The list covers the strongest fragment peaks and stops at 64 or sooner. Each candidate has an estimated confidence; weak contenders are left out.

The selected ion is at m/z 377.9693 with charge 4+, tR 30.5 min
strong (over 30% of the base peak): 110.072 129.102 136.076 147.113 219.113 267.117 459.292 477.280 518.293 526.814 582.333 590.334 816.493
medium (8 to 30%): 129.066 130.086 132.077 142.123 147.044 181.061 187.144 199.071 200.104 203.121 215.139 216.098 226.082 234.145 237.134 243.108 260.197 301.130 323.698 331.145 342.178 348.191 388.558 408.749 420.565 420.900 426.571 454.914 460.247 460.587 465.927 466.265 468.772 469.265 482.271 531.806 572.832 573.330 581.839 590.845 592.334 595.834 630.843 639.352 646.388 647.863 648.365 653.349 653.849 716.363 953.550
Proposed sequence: ITNQVHGLKGLNSK
Reliability: 99%
PTMs: none
Chemical formula: C65H113N21O20
Mass error: +0.7 ppm
Cleavages seen: 11 of 13
Observed mass: 1507.848 Da
Matched peaks: 110.07 -> Imm-H, 129.10 -> y1-H2O, 130.09 -> y1-NH3, 147.11 -> y1, 187.14 -> a2, 215.14 -> b2, 216.10 -> internal-TN, 234.15 -> y2, 237.13 -> internal-VH, 243.11 -> internal-NQ, 323.70 -> y6^2, 342.18 -> internal-NQV, 348.19 -> y3, 408.75 -> y8^2, 465.93 -> y13^3, 466.27 -> y13^3 iso1, 477.28 -> y9^2, 518.29 -> y5, 526.81 -> y10^2, 572.83 -> b11-NH3^2, 581.84 -> y11-H2O^2, 582.33 -> y11-NH3^2, 590.85 -> y11^2, 639.35 -> y12-NH3^2, 646.39 -> y6, 647.86 -> y12^2, 648.37 -> y12^2 iso1, 816.49 -> y8, 953.55 -> y9

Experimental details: Source organism: Homo sapiens. Enzyme: trypsin. Fragmentation type: HCD.